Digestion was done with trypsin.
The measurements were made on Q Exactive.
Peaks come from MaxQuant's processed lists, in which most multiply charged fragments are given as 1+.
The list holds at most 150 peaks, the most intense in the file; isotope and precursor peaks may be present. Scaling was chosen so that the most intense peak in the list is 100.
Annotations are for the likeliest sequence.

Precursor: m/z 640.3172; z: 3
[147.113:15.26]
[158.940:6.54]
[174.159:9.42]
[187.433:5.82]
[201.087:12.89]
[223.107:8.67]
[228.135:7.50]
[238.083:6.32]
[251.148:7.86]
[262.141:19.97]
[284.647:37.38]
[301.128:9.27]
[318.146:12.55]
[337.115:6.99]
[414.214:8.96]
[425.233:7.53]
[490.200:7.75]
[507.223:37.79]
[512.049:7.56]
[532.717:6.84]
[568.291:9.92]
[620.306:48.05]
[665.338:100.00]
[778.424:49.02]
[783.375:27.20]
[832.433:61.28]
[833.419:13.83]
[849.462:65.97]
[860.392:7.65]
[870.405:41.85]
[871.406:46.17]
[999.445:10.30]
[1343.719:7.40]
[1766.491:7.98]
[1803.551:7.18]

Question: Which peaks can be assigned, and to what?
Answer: y1 (147.113), y2 (262.141), y4 (507.223), y5 (620.306), y6 (783.375), y7 (870.405), y8 (999.445), b2 (301.128), b3 (414.214), b5 (568.291), b5²⁺ (284.647), b6 (665.338), b7 (778.424), b8 (849.462), b8²⁺ (425.233), y4-NH3 (490.200), internal-AE (201.087), internal-LN (228.135), internal-HI (251.148), y7 M+1 (871.406)

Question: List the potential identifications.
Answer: YHIGPPLAAESYLNMDK
Confidence: very high

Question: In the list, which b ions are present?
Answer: b2, b3, b5, b6, b7 and b8.

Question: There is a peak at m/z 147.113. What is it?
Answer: The peak at m/z 147.113 is assigned to y1, which represents the last residue (K), charge 1+.

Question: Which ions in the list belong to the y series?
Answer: y1, y2, y4, y5, y6, y7 and y8.